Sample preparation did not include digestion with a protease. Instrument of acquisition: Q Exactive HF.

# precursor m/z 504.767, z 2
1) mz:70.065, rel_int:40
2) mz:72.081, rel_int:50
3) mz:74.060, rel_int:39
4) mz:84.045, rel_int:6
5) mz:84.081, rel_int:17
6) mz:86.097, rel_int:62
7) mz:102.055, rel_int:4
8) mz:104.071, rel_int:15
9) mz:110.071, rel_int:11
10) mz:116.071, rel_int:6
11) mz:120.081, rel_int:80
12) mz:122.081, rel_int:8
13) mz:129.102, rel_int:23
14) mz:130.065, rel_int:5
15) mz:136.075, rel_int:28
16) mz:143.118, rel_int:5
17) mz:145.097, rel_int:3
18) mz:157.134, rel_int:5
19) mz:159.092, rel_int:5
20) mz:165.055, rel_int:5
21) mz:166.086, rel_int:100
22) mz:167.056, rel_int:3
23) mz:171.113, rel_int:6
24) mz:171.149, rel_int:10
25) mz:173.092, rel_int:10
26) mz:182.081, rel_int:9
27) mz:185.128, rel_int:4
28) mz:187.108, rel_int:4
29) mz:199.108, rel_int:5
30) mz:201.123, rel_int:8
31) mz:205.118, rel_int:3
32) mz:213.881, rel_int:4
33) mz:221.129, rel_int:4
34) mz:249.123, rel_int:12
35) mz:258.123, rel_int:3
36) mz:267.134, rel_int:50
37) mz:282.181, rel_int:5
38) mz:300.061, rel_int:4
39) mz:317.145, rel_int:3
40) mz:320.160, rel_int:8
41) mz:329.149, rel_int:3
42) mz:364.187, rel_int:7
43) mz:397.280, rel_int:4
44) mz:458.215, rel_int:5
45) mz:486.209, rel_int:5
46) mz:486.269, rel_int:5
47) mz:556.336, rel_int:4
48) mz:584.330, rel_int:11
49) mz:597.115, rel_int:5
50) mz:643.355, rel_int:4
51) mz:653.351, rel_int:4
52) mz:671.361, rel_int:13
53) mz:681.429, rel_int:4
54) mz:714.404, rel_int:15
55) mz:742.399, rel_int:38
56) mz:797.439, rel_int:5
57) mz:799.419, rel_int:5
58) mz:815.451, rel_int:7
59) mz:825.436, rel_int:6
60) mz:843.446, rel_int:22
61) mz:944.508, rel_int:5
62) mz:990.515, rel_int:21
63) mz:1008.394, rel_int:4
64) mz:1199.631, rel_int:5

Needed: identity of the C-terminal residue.
That is phenylalanine (F).

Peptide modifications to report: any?
No, none.

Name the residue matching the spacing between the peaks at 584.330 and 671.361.
Gap of 87.031 observed, consistent with residue mass 87.032 for serine (S).

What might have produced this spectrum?
VARAWSATF (99%)

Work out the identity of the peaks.
72.081: imm V; 74.060: imm T; 120.081: imm F; 143.118: a2; 145.097: internal-AT-CO; 159.092: imm W; 166.086: y1; 171.113: b2; 173.092: internal-AT; 249.123: y2-H2O; 258.123: internal-AW; 267.134: y2; 320.160: y3-H2O; 556.336: a5; 584.330: b5; 653.351: b6-H2O; 671.361: b6; 714.404: a7; 742.399: b7; 815.451: a8; 825.436: b8-H2O; 843.446: b8

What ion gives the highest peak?
m/z 166.086, ion y1, the last residue (F), charge 1+.